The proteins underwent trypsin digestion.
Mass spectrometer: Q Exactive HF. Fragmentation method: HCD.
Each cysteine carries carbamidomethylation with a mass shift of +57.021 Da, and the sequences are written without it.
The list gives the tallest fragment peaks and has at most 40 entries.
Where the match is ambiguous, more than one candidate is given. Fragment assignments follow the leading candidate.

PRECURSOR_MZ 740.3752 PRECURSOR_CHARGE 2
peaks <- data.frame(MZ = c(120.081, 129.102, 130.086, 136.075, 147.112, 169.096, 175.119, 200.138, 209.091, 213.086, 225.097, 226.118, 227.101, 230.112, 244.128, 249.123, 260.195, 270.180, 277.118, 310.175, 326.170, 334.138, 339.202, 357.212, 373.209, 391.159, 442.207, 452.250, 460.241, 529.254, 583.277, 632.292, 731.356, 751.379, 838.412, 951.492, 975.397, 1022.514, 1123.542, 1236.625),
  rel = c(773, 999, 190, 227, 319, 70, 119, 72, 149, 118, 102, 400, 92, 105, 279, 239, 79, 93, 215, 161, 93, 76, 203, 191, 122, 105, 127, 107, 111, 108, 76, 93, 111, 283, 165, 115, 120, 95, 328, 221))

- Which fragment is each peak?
  y1 +K at 147.112, y2 +Y at 310.175, y4 +AA at 452.250, y7 +PAM at 751.379, y8 +S at 838.412, y9 +L at 951.492, y11 +GD at 1123.542, y12 +L at 1236.625, b2 +DK at 244.128, b3 +L at 357.212, b5 +GD at 529.254, y1-H2O at 129.102, y1-NH3 at 130.086, b2-H2O at 226.118, b2-NH3 at 227.101, b3-H2O at 339.202, int(PA) at 169.096, int(PAMAA) at 442.207, imm Y at 136.075

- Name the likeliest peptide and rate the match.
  {"DKLGDLSPAMAAYK": "99%"}